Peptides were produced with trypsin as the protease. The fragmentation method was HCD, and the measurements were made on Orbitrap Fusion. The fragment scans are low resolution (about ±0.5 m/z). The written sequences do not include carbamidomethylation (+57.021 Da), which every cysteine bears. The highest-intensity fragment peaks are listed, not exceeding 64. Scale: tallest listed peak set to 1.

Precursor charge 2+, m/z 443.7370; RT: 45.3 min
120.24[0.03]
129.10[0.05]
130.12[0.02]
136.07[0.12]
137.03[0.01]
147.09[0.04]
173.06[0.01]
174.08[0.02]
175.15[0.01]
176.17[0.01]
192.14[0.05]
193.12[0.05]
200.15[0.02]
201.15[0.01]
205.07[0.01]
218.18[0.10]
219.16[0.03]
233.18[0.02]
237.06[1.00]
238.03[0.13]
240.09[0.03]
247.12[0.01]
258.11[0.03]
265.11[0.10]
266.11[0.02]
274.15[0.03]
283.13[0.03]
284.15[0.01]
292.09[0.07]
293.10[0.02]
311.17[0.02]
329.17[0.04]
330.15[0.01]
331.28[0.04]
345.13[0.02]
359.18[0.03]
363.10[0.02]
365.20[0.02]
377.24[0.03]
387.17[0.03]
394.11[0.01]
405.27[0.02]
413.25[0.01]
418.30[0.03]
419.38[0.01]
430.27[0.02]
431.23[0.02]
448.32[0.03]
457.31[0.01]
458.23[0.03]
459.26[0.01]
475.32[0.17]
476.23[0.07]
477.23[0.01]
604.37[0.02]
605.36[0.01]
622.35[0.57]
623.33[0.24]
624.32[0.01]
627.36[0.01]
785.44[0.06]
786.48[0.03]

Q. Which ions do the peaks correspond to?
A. 147.09: y(1), 218.18: y(2), 331.28: y(3), 418.30: y(4), 475.32: y(5), 622.35: y(6), 785.44: y(7), 265.11: b(2), 129.10: y(1)-18, 200.15: y(2)-18, 458.23: y(5)-17, 237.06: a(2), 120.24: F immonium, 136.07: Y immonium, 476.23: y(5)+i, 623.33: y(6)+i, 786.48: y(7)+i

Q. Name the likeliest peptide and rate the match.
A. TYFGSLAK
Estimated confidence: 0.99
Alternative assignments: none

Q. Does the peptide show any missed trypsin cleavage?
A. It has none.

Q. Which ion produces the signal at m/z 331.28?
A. It is y(3) at m/z 331.28: the last 3 residues (LAK), charge 1+.